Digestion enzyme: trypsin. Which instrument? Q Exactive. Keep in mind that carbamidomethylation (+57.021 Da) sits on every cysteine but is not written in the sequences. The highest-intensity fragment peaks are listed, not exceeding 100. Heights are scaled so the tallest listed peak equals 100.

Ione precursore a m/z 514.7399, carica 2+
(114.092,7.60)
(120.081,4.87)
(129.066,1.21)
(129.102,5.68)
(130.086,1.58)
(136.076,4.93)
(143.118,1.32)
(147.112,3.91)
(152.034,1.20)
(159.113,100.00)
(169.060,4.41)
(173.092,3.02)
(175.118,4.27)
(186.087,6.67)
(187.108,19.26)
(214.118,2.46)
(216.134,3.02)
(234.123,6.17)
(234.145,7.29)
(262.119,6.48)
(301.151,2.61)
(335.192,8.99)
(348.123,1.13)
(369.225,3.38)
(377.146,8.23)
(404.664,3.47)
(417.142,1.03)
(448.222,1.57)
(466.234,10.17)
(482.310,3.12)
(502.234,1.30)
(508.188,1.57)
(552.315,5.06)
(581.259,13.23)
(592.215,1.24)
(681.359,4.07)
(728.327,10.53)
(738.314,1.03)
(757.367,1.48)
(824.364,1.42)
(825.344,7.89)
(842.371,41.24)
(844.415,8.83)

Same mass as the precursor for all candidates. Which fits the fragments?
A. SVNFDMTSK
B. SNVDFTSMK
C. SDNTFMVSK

The answer is A.

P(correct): 99%
Fragment annotation:
  159.113 a2
  842.371 y7
  187.108 b2
  581.259 y5
  728.327 y6
  466.234 y4
  335.192 y3
  377.146 int. NFD
  825.344 y7-NH3
  234.145 y2
  262.119 int. NF
  234.123 int. NF-CO
  129.102 y1-H2O
  120.081 imm(F)
  147.112 y1
  216.134 y2-H2O
  301.151 b3
  214.118 int. VN
  130.086 y1-NH3
  448.222 b4
  508.188 int. NFDM
  824.364 y7-H2O
  348.123 int. DMT